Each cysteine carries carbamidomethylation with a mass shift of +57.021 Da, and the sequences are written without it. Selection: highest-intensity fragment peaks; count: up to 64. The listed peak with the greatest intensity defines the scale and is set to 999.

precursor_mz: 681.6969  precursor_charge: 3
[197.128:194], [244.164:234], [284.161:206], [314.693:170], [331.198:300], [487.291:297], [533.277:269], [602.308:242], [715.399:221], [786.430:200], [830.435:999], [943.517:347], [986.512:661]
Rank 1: FGASAVPVSQLEAALDGVSPK
Certainty: 90%
PTMs: none | Theoretical neutral mass: 2042.0684 Da | Protein match: Triosephosphate isomerase (tpiA, A0AAD3X5J3) | Location: 147-167 | Observed mass: 2042.069 Da | Stretches of unproven order: F1-V6, P7-L11, E12-A13, G17-V18, P20-K21
Peak identities:
197.128,internal VP
244.164,y2
284.161,internal PVS
331.198,y3
487.291,y5
533.277,b6
602.308,y6
715.399,y7
786.430,y8
986.512,y10

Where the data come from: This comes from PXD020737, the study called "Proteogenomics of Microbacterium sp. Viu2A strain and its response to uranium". The sample was taken from Microbacterium sp. Experimental condition: strain: Viu2A. Digestion protease: trypsin. The mass spectrometer used for acquisition was Q Exactive HF.